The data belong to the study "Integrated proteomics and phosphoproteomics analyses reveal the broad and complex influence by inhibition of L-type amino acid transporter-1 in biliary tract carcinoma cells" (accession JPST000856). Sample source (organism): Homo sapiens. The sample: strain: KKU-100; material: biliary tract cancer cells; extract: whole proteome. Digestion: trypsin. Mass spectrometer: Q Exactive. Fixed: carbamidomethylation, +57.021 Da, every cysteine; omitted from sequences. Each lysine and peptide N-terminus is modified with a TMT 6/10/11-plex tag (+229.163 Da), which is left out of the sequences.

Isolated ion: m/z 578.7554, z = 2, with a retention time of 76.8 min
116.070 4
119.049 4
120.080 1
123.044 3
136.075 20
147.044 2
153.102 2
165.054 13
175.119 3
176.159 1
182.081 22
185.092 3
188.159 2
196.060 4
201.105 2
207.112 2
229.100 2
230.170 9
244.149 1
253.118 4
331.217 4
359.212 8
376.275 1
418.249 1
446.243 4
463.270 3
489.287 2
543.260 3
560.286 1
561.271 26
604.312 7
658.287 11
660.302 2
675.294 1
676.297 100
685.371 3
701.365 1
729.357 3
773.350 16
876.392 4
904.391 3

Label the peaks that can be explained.
y1 +Y: 182.081
y2 +A: 253.118
b1 +E: 359.212
b2 +S: 446.243
b3 +D: 561.271
b4 +D: 676.297
b5 +P: 773.350
b6 +M: 904.391
b3-H2O: 543.260
b4-H2O: 658.287
a1: 331.217
a2: 418.249
a6: 876.392
internal PM-CO: 201.105
internal PM: 229.100
immonium Y: 136.075
intact tag: 230.170

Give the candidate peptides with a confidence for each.
ESDDPMAY [99%]